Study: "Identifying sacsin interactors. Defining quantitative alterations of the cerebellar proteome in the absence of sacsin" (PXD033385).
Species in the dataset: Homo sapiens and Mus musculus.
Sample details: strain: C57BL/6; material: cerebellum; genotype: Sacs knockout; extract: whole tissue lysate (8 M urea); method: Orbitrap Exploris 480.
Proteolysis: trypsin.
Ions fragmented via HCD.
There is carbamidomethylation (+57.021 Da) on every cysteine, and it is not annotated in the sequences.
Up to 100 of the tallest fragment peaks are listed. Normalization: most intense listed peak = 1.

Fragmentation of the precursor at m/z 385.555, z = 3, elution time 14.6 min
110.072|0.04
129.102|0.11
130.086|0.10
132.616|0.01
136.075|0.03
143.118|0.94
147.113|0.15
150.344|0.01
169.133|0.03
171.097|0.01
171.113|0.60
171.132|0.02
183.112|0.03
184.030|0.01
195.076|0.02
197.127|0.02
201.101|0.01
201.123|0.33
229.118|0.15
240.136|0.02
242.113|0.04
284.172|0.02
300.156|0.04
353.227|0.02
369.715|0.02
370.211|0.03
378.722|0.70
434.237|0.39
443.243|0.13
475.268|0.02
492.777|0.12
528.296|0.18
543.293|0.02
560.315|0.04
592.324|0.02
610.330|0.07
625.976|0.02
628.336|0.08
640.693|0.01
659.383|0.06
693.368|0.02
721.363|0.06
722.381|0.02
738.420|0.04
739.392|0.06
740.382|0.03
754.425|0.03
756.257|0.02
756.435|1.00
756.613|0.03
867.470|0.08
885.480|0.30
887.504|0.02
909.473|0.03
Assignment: VAVEPVRAGEK
Match confidence: 0.99
Explained intensity: 88% | Cleavages seen: 7 of 10 | Protein: Homer protein homolog 3 (Homer3, Q99JP6) | Residues: 238-248 | Precursor neutral mass: 1153.643 Da | Residues whose order the peaks leave open: R7-E10
Annotated peaks:
129.10  y1-H2O
130.09  y1-NH3
143.12  a2
147.11  y1
169.13  int(PV-CO)
171.11  b2
197.13  int(PV)
201.12  int(VE-CO)
229.12  int(VE)
300.16  int(AVE)
353.23  int(PVR)
369.72  y7-H2O^2
370.21  y7-NH3^2
378.72  y7^2
434.24  y8-H2O^2
443.24  y8^2
492.78  y9^2
528.30  y10^2
543.29  y5-NH3
560.32  y5
610.33  int(PVRAGE)
659.38  y6
738.42  y7-H2O
756.44  y7
867.47  y8-H2O
885.48  y8